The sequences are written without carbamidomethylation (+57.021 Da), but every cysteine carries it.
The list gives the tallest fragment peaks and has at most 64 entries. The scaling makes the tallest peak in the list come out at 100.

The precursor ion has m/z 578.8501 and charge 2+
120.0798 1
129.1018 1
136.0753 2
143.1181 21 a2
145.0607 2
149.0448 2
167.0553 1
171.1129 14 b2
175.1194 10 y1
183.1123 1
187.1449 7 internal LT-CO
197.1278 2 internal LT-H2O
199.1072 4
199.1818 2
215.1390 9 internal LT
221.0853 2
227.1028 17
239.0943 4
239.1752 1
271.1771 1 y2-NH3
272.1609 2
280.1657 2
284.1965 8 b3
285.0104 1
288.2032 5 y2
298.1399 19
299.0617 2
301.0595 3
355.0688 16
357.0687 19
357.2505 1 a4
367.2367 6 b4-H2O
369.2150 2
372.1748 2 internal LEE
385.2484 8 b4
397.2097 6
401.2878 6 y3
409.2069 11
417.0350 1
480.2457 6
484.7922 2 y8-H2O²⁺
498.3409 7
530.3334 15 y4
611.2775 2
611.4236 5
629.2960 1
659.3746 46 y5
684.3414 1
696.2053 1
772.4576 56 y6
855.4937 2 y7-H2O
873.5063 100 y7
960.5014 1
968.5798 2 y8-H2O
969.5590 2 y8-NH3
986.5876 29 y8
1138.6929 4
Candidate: GLLTLEELLR 99%
Mods: none
Calculated mass: 1155.6863 Da
Bond coverage: 8 of 9
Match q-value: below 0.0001
Protein's organism: Trichoplusia ni
Measured neutral mass: 1155.686 Da
Residues the ladder does not order: G1-L2

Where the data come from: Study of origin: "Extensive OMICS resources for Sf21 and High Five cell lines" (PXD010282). The study's record names Spodoptera frugiperda and Trichoplusia ni. The peptides result from digestion with trypsin. Where isotope peaks gave a fragment's charge, it was converted to its singly charged m/z.